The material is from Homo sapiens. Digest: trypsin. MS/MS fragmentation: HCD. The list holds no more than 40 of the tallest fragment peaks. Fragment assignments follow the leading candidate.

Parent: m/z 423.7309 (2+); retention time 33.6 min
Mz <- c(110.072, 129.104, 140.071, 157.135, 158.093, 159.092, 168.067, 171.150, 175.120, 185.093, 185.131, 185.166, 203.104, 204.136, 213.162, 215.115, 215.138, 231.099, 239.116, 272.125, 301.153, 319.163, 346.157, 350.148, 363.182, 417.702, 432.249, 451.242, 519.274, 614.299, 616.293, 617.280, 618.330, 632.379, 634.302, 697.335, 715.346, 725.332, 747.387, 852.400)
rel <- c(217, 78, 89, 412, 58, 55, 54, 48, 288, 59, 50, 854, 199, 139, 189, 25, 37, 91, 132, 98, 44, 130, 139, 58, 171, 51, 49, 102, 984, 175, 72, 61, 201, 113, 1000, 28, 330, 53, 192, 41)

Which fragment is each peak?
175.120 y1 | 363.182 y3 | 519.274 y5 | 634.302 y6 | 747.387 y7 | 213.162 b2 | 158.093 y1-NH3 | 215.115 y2-NH3 | 346.157 y3-NH3 | 616.293 y6-H2O | 617.280 y6-NH3 | 185.166 a2 | 272.125 internal DGV

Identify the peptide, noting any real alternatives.
VLDGVMGR [99%]

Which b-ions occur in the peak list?
b2.